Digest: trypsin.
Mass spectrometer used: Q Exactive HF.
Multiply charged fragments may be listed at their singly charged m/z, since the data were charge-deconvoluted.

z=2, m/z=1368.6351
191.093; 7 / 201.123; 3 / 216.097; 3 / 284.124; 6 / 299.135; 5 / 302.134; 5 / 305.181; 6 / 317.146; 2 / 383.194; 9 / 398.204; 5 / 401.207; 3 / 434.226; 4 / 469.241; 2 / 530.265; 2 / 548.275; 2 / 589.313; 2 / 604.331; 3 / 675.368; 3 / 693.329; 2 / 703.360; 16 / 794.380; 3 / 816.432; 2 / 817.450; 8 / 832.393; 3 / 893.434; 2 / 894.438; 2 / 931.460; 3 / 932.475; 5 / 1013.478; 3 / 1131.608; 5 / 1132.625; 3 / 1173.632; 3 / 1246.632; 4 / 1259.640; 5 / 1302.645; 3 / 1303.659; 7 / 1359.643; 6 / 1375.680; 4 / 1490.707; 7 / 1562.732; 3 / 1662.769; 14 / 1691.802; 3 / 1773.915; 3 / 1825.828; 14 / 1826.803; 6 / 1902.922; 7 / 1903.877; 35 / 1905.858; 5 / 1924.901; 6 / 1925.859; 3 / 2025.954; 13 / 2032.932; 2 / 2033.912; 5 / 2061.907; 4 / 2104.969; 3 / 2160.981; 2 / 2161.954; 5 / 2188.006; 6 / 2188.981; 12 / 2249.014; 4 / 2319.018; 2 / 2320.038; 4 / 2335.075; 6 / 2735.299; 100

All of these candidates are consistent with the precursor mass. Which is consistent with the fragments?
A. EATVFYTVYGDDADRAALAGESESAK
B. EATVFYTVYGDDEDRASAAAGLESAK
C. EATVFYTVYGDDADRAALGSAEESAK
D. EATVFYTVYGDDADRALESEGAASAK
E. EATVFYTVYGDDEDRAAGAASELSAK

Selected: B, EATVFYTVYGDDEDRASAAAGLESAK.

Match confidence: 0.99
Assignments: 305.181 y3, 434.226 y4, 604.331 y6, 675.368 y7, 817.450 y9, 1131.608 y12, 1246.632 y13, 1375.680 y14, 1490.707 y15, 1662.769 y17, 1825.828 y18, 1924.901 y19, 2025.954 y20, 1013.478 y20++, 2188.981 y21, 302.134 b3, 401.207 b4, 548.275 b5, 2061.907 b19, 201.123 y2-NH3, 2319.018 y22-NH3, 284.124 b3-H2O, 383.194 b4-H2O, 530.265 b5-H2O, 693.329 b6-H2O, 794.380 b7-H2O, 893.434 b8-H2O, 2033.912 a19, 1359.643 parent-H2O++, 894.438 b8-H2O isotope, 2320.038 y22-NH3 isotope